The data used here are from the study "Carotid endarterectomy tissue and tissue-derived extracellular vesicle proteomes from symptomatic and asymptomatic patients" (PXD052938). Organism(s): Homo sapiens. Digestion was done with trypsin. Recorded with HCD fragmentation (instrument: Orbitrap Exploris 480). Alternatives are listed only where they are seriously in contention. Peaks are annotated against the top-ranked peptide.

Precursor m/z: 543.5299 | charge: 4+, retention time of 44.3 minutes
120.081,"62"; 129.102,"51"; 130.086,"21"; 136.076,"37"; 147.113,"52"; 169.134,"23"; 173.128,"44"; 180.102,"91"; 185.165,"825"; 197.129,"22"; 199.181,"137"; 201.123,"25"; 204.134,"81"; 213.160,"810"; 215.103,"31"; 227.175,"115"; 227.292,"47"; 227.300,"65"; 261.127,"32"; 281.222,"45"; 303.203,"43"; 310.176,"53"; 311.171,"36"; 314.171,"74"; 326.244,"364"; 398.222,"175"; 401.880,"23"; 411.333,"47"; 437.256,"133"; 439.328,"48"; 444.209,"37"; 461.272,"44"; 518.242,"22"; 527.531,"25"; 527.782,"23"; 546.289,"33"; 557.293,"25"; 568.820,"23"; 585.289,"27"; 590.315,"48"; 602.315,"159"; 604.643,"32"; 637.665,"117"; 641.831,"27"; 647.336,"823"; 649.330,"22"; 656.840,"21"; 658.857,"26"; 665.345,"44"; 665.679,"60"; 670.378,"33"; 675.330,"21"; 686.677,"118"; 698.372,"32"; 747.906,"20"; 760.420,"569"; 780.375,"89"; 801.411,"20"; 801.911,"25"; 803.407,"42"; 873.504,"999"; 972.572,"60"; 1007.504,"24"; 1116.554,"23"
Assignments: 147.113 y1 +K; 310.176 y2 +Y; 398.222 y6²⁺; 568.820 y9²⁺ +LLD; 604.643 y15³⁺; 637.665 y16³⁺ +V; 686.677 y17³⁺ +M[Oxidation]; 261.127 b2 +IM[Oxidation]; 518.242 b9²⁺; 129.102 y1-H2O; 130.086 y1-NH3; 197.129 b2-CH4SO; 527.531 prec-CH4SO⁴⁺; 136.076 immonium Y; 527.782 prec-CH4SO⁴⁺ isotope
Possible identities:
1. IM[Oxidation]VSRSETDLLDIRSEYK (confidence 90%)
Elemental formula: C92H155N25O33S
Calculated monoisotopic mass: 2170.0940 Da
Matched intensity: 11%
Bonds covered: 7 of 17
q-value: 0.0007
From protein: Annexin A11 (ANXA11, P50995)
Residues: 457-474
Species: Homo sapiens
Neutral mass: 2170.090 Da
Residues the ladder does not order: S4-D9, L10-D12, I13-E16
Likely interfering peptide: LVLLGESAVGK, 2+, precursor 543.33. Ions: 204.134 y2; 213.160 b2; 303.203 y3; 326.244 b3; 439.328 b4; 461.272 y5; 590.315 y6; 647.336 y7; 760.420 y8; 873.504 y9; 972.572 y10